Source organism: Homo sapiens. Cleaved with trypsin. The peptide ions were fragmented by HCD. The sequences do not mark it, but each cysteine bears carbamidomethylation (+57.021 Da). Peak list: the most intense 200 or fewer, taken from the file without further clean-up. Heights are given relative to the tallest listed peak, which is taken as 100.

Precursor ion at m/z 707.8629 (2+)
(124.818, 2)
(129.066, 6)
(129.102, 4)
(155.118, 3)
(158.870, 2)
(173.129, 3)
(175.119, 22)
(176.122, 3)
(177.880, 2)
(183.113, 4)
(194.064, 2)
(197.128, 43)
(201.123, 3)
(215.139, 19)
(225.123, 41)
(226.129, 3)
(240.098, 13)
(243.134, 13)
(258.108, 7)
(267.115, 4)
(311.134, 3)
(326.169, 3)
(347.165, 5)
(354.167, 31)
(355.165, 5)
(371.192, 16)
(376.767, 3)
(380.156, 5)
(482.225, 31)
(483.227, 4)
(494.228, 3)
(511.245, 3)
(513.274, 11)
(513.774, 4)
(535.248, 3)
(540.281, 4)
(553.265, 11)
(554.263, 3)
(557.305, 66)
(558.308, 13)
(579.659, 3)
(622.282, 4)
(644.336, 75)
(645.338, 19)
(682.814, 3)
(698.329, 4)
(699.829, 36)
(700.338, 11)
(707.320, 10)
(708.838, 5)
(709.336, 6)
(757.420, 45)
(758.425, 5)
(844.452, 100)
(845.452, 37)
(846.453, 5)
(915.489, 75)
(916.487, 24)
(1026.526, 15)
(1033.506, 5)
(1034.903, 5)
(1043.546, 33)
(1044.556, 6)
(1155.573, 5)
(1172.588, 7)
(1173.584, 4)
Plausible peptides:
1. [+42.0106]-SLEQASLSPLGDR, high
PTMs: acetylation on the N-terminus
Molecular formula: C59H99N17O23
Theoretical neutral mass: 1413.7100 Da
Mass error: +0.9 ppm
Intensity explained: 80%
Observed mass: 1413.711 Da
Stretches of unproven order: S1-L2, P9-L10, G11-D12
Interpreted peaks: 173.129 [SL-CO internal] | 175.119 [y1] | 176.122 [y1 13C] | 183.113 [SL-H2O internal] | 201.123 [SL internal] | 215.139 [a2] | 225.123 [b2-H2O] | 226.129 [b2-H2O 13C] | 240.098 [EQ-H2O internal] | 243.134 [b2] | 258.108 [EQ internal] | 347.165 [y3] | 354.167 [b3-H2O] | 371.192 [LEQ internal] | 482.225 [b4-H2O] | 483.227 [b4-H2O 13C] | 513.274 [y10-H2O(2+)] | 513.774 [y10-H2O(2+) 13C] | 540.281 [y5-NH3] | 553.265 [b5-H2O] | 557.305 [y5] | 558.308 [y5 13C] | 644.336 [y6] | 645.338 [y6 13C] | 757.420 [y7] | 758.425 [y7 13C] | 844.452 [y8] | 845.452 [y8 13C] | 846.453 [y8 13C2] | 915.489 [y9] | 916.487 [y9 13C] | 1026.526 [y10-NH3] | 1043.546 [y10] | 1044.556 [y10 13C] | 1155.573 [y11-NH3] | 1172.588 [y11] | 1173.584 [y11 13C]